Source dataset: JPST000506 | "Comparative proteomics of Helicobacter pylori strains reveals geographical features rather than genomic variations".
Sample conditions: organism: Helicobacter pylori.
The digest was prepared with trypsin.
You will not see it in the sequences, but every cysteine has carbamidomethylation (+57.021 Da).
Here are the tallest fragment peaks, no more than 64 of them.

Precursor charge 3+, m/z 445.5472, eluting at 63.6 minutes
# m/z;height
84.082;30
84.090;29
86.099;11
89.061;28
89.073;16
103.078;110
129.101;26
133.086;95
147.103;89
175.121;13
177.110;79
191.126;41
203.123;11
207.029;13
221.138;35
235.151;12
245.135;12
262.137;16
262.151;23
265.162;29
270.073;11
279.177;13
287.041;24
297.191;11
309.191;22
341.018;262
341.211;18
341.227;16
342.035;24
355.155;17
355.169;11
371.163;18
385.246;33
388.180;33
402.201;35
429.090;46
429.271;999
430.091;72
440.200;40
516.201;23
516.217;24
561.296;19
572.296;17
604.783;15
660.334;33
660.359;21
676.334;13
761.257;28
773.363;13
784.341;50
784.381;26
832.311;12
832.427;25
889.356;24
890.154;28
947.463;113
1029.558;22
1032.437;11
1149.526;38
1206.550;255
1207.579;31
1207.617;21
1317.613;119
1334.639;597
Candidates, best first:
1) KGSDDRDDAISR | 0.90
Elemental formula: C51H87N19O23
Precursor error: -1.8 ppm
Intensity explained: 30%
Bond coverage: 9 of 11
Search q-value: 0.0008
Protein's organism: Helicobacter pylori
Order not fixed by the main ion series: S3-D4, A9-I10
Assignments: y1 (175.121), y2 (262.151), y5 (561.296), y6 (676.334), y7 (832.427), y8 (947.463), y10 (1149.526), y11 (1206.550), b4 (388.180), b8 (889.356), b4-NH3 (371.163), precursor (1334.639), Imm-K-NH3 (84.082), Imm-L/I (86.099)